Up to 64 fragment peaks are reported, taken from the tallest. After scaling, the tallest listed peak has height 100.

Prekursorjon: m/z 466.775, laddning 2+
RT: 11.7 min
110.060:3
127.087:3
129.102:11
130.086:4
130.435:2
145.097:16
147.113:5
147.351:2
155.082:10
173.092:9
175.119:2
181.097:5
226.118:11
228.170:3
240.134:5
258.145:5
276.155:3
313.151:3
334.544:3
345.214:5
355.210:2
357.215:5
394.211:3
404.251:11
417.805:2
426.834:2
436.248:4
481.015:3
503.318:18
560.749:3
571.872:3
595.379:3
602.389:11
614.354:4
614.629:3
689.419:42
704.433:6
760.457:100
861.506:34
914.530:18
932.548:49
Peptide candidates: {"ATASVVKEK": "confident"}
PTMs: none
Explained intensity: 81%
Cleavages seen: 8 of 8
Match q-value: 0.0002
Source protein: BSD domain-containing protein 1 (BSDC1, Q9NW68)
Protein positions: 53-61
Organism: Homo sapiens
Precursor neutral mass: 931.535 Da
Residues the ladder does not order: none
Annotation: y7 at 760.457, precursor at 932.548, y6 at 689.419, y8 at 861.506, y4 at 503.318, a2 at 145.097, y3 at 404.251, y5 at 602.389, y1-18 at 129.102, b3-18 at 226.118, b2-18 at 155.082, b2 at 173.092, y1 at 147.113, y2-18 at 258.145, y6^2+ at 345.214, internal VKE at 357.215, y1-17 at 130.086, b4-18 at 313.151, y2 at 276.155, internal VK at 228.170

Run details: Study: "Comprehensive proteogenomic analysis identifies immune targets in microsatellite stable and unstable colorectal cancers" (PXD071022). Taxon: Homo sapiens. The sample: material: primary tumor tissue (colon); clinical group: gastrointestinal stromal tumor; extract: HLA class I peptides (W6/32 immunoprecipitation). Digestion enzyme: none used. Instrument of acquisition: Orbitrap Ascend.